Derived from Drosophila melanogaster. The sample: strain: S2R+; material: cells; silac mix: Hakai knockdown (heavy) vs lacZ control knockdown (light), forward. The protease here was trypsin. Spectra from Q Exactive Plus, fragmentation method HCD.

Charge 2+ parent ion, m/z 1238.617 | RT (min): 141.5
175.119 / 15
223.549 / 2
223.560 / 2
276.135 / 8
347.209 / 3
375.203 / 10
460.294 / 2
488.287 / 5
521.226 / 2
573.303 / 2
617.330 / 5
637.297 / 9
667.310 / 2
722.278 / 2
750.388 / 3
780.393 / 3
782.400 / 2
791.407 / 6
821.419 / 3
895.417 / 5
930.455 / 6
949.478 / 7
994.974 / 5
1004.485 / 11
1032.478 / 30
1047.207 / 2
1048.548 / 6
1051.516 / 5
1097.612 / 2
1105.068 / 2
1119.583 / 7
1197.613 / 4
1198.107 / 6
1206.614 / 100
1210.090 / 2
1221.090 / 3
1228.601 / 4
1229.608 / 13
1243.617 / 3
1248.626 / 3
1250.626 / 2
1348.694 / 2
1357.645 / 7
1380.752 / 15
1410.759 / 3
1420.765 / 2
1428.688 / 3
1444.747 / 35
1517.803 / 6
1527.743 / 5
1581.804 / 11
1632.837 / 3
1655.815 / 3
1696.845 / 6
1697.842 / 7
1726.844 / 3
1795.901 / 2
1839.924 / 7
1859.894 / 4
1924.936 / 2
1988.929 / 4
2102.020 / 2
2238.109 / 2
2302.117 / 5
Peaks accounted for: {"175.119": "y1", "637.297": "y5", "750.388": "y6", "821.419": "y7", "949.478": "y8", "1048.548": "y9", "1119.583": "y10", "1248.626": "y11", "1444.747": "y13", "1581.804": "y14", "791.407": "y14++", "1696.845": "y15", "1859.894": "y16", "930.455": "y16++", "1988.929": "y17", "994.974": "y17++", "2102.020": "y18", "1051.516": "y18++", "276.135": "b3", "375.203": "b4", "488.287": "b5", "617.330": "b6", "780.393": "b7", "895.417": "b8", "1032.478": "b9", "1228.601": "b11", "1357.645": "b12", "1428.688": "b13", "1527.743": "b14", "1655.815": "b15", "1726.844": "b16", "1839.924": "b17", "2302.117": "b21", "573.303": "y5-CH4SO", "1380.752": "y13-CH4SO", "1517.803": "y14-CH4SO", "782.400": "y14-H2O++", "1632.837": "y15-CH4SO", "1795.901": "y16-CH4SO", "1924.936": "y17-CH4SO", "2238.109": "b21-CH4SO", "347.209": "a4", "460.294": "a5", "1004.485": "a9", "1206.614": "prec-CH4SO++", "1229.608": "prec-H2O++", "521.226": "internal IEYD", "1697.842": "y15 isotope"}
Proposed sequence: GFAVIEYDHPVEAVQAISM[+15.9949]LDR (firm)
Mods: oxidation on M19 | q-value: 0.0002 | Protein: FI21236p1 (rump, Q9VHC7) | Residues whose order the peaks leave open: G1-A3, P10-V11, S18-D21